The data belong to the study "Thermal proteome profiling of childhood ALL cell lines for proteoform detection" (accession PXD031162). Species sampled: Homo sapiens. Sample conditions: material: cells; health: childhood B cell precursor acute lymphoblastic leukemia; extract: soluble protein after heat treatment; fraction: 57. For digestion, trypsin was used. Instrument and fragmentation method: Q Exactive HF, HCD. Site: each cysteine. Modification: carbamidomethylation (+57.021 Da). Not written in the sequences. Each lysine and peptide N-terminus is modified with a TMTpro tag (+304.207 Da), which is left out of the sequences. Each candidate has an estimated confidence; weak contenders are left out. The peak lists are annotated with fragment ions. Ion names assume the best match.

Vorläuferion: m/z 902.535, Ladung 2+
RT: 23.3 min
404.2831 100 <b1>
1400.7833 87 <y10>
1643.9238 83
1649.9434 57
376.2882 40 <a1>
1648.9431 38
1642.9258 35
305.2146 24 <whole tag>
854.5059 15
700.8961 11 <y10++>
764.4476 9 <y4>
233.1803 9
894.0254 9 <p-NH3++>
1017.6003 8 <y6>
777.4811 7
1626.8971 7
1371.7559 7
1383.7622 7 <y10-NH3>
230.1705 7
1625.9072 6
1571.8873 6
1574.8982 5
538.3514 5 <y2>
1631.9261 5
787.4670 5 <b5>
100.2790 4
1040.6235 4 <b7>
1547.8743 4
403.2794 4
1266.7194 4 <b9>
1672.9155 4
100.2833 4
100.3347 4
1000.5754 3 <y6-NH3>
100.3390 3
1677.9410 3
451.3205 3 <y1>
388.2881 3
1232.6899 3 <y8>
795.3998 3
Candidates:
#1 VPASQPRPESK - 99%
PTMs: only the fixed ones
Chemical formula: C67[13C]14H136N18[15N]4O23
Theoretical neutral mass: 1803.0500 Da
Intensity explained: 50%
Backbone bonds with an ion: 6 of 10
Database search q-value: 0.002
From protein: Ras GTPase-activating protein-binding protein 1 (G3BP1, Q13283)
Location: 277-287